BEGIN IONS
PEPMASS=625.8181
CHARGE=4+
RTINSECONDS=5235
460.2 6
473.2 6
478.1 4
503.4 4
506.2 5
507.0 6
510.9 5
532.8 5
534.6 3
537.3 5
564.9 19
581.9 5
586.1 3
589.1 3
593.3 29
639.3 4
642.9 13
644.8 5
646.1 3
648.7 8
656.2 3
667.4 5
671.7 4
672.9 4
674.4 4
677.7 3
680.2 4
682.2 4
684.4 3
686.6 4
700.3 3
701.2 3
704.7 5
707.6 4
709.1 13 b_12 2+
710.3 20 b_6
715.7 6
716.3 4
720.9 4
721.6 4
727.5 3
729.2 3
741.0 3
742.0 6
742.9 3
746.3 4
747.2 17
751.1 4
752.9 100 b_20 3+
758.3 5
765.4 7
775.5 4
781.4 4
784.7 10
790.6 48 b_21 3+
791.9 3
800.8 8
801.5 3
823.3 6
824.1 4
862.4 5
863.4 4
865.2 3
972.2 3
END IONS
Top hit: DHC(cam)PAEKGETYQLAKTLGQQLI
ID confidence: very strong
Elemental formula: C108H174N30O36S; Error: +0.2 ppm; Cleavages seen: 4 of 21; Stretches of unproven order: D1-E6, K7-Q12, L13-Q20

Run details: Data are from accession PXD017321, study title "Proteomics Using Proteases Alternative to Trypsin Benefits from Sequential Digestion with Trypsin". Sampled organism(s): Schizosaccharomyces pombe OY26. Experimental condition: strain: oy26; material: whole cell lysate; extract: in-gel digest with AspN. The digest was prepared with Asp-N. Fragmentation was carried out by CID, with LTQ Orbitrap Elite as the instrument. The fragment scans are low resolution (about ±0.5 m/z).